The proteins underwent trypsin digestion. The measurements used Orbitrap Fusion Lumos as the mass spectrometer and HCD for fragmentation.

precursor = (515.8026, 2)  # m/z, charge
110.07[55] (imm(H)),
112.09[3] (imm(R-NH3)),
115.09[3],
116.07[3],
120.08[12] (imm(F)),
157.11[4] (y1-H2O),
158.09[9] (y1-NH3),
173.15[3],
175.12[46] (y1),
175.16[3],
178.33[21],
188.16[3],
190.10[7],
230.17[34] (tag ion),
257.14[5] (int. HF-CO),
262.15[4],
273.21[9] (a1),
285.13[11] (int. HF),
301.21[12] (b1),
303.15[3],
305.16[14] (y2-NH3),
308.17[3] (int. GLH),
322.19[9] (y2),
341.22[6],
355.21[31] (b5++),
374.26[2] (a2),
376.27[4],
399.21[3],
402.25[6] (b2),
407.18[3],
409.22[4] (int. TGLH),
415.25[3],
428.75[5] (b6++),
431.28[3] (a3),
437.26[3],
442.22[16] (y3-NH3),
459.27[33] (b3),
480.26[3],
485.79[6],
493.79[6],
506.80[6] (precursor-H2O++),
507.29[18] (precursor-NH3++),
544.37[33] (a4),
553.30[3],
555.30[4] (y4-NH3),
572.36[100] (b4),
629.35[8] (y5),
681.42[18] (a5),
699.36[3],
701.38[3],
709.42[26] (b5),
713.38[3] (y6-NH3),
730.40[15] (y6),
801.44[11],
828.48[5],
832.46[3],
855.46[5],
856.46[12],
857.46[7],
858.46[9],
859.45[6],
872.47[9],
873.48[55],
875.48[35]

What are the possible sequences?
[TMT6plex]-ATGLHFR
Confidence in the match: very high

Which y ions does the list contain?
y1, y2, y5 and y6.

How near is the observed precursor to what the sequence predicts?
The calculated value is m/z 515.8034, and the resulting error is -1.6 ppm.